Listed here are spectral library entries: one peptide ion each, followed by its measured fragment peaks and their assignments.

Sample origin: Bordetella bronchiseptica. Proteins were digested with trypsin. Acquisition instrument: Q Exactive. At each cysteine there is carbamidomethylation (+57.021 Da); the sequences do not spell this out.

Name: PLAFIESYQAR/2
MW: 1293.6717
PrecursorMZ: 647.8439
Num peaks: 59
101.071 19 imm. Q
102.055 9 imm. E
104.053 9
104.326 7
104.390 6
104.401 19
110.071 20
115.086 8
120.081 42 imm. F
127.233 6
129.066 10
129.102 18
130.065 9
130.087 6
136.076 23 imm. Y
146.241 6
147.113 15
155.118 8
157.133 7 LA-CO internal
158.092 8 y1-NH3
159.091 20
169.097 8
169.133 9
171.113 8
173.128 19
175.119 35 y1
183.113 7
183.149 100 a2
185.128 9 LA internal
185.165 17
191.118 12
201.123 6
211.144 60 b2
213.159 11
217.136 7
233.129 8
233.165 7
282.181 46 b3
385.222 7
401.255 8 a4
417.609 10
424.247 6
429.249 14 b4
493.665 6
510.247 6
519.477 6
537.278 7 y4
574.512 7
614.448 7
622.660 7
624.309 18 y5
753.351 37 y6
804.392 7
866.432 36 y7
916.460 7
917.472 9
1013.506 26 y8
1084.544 56 y9
1197.623 13 y10
Match confidence: 99%

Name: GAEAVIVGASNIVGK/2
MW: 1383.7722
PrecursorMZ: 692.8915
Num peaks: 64
101.071 41 a2
102.055 34 imm. E
104.053 16
104.394 20
104.401 17
110.071 52
112.087 13
120.081 100
129.066 61 b2
129.102 41 y1-H2O
130.086 24 y1-NH3
136.076 99
141.102 15
143.118 18
147.112 36 y1
155.081 13
157.097 16
158.092 16
159.091 13
169.098 18
172.071 16
173.092 28
175.119 64
185.128 13
185.164 14
197.129 15
199.107 22
201.087 37
204.135 25 y2
213.160 11
215.138 14
227.101 17
228.134 17 VGA internal
229.154 16
249.160 18
258.108 52 b3
279.098 16
286.176 42 y3-NH3
301.152 11 a4
303.202 28 y3
315.168 14 SNI internal
329.145 85 b4
339.167 15
383.190 21
400.218 27 a5
415.232 12
417.609 12
428.212 40 b5
443.224 14
507.258 12
525.261 12
541.298 13 b6
542.293 22
745.419 50 y8
750.384 23
844.481 44 y9
850.437 34
880.452 15
897.461 22
957.573 32 y10
981.482 24
995.587 21
1106.552 13
1107.546 13
Match confidence: 99%